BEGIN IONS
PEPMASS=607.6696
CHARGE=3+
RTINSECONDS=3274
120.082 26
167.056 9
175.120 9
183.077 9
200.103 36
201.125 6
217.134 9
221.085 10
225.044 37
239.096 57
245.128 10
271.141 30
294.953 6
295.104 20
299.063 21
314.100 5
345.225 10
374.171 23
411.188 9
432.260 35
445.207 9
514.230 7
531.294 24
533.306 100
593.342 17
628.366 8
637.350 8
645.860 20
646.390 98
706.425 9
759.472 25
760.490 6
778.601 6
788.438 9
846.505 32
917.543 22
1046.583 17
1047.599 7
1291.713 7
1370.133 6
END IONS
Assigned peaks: 175.120 -> y(1), 345.225 -> y(3), 432.260 -> y(4), 533.306 -> y(5), 646.390 -> y(6), 759.472 -> y(7), 846.505 -> y(8), 917.543 -> y(9), 1046.583 -> y(10), 645.860 -> y(12)²⁺, 200.103 -> b(2), 271.141 -> b(3), 531.294 -> b(5), 637.350 -> y(12)-NH3²⁺, 183.077 -> b(2)-NH3, 201.125 -> int. SL, 217.134 -> int. FP-CO, 245.128 -> int. FP, 374.171 -> int. PFE, 445.207 -> int. PFEA, 120.082 -> Imm-F
Peptide: AQALFPFEASLLTSVAR
Confidence in the match: very high
PTMs: none
Calculated mass: 1819.9832 Da
Error: +2.0 ppm
Share of listed intensity explained: 69%
Protein match: Dapper homolog 2 (DACT2, Q5SW24)
Taxon: Homo sapiens

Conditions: Origin (species): Homo sapiens. Fragmentation by HCD.